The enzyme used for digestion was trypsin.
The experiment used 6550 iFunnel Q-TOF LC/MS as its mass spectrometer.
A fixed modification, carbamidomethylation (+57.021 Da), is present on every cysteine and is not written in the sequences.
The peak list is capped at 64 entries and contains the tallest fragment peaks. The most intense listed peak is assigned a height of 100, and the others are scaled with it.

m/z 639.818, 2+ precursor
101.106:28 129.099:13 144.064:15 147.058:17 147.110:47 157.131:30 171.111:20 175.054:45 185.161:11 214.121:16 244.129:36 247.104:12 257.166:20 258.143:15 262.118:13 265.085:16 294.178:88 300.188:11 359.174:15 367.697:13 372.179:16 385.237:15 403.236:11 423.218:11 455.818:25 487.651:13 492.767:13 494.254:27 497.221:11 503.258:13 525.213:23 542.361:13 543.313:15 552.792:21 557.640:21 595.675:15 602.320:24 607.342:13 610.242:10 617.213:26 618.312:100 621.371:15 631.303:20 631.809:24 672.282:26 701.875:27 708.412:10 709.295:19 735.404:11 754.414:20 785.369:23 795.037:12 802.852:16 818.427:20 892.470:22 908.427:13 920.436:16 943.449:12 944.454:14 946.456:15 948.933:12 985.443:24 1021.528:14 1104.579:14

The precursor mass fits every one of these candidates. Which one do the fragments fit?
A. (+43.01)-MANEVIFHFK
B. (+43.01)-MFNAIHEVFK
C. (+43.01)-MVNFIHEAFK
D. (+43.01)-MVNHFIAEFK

D.

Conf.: 90%
Ion assignments: 147.110 [y1] | 294.178 [y2] | 423.218 [y3] | 494.254 [y4] | 607.342 [y5] | 754.414 [y6] | 503.258 [y8^2] | 1104.579 [y9] | 552.792 [y9^2] | 175.054 [b1] | 525.213 [b4] | 672.282 [b5] | 785.369 [b6] | 985.443 [b8] | 129.099 [y1-H2O] | 147.058 [a1] | 497.221 [a4] | 631.303 [prec-NH3^2] | 101.106 [imm. K] | 631.809 [prec-NH3^2 isotope]